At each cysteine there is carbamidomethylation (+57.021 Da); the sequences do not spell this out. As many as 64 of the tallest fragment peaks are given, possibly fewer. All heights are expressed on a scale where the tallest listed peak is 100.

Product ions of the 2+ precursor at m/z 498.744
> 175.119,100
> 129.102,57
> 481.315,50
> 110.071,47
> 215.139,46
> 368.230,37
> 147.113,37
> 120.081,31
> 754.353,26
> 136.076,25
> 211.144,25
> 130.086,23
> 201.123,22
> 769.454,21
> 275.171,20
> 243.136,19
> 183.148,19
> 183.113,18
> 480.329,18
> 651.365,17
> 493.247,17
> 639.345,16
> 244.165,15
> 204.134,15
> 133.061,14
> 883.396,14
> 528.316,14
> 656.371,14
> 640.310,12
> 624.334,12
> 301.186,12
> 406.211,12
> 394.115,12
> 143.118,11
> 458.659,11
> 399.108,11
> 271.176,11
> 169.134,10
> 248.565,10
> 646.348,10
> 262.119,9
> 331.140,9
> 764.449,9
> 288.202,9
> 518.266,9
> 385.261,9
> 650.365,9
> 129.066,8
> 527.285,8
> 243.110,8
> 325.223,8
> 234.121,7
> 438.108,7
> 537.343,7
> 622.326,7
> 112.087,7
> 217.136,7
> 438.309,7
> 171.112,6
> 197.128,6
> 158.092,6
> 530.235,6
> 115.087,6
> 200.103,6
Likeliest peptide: LENFSMAGK - 0.99
Molecular formula: C43H69N11O14S
Matched intensity: 30%
Source protein: Stonin-1 (Ston1, Q8CDJ8)
Interpreted peaks: [(120.081, "Imm-F"), (129.102, "y1-H2O"), (130.086, "y1-NH3"), (147.113, "y1"), (204.134, "y2"), (215.139, "a2"), (243.136, "b2"), (275.171, "y3"), (406.211, "y4"), (493.247, "y5"), (640.310, "y6"), (754.353, "y7"), (883.396, "y8")]
Further peaks fit a co-eluting peptide: EVLQNLGPK [z=2] - y2 244.165, y3 301.186, y5 528.316, y6 656.371, y7 769.454

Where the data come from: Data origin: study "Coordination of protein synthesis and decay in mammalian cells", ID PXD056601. The sample material stems from Mus musculus. Digest: trypsin. Fragmentation: HCD; instrument: Orbitrap Exploris 480.